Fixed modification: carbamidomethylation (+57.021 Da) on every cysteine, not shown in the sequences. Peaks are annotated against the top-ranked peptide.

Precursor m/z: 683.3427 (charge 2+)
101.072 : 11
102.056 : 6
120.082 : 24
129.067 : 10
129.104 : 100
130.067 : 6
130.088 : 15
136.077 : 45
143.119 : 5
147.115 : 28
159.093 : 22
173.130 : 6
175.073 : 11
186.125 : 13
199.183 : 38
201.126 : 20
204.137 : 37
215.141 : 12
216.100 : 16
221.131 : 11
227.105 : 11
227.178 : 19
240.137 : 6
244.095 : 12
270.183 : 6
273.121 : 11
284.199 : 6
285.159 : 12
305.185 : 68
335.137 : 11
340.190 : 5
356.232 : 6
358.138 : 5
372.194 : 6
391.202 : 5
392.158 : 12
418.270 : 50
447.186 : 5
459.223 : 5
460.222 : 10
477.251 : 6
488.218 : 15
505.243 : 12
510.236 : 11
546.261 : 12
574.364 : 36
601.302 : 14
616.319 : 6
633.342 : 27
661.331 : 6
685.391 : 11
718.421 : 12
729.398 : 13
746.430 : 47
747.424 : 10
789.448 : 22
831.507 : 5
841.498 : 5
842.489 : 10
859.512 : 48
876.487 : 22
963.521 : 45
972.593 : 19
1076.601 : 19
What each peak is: -
Top candidate: unknown
Measured neutral mass: 1364.671 Da

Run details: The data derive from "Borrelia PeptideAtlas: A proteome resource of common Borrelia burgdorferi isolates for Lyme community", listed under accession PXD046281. Taxonomy: Borreliella burgdorferi.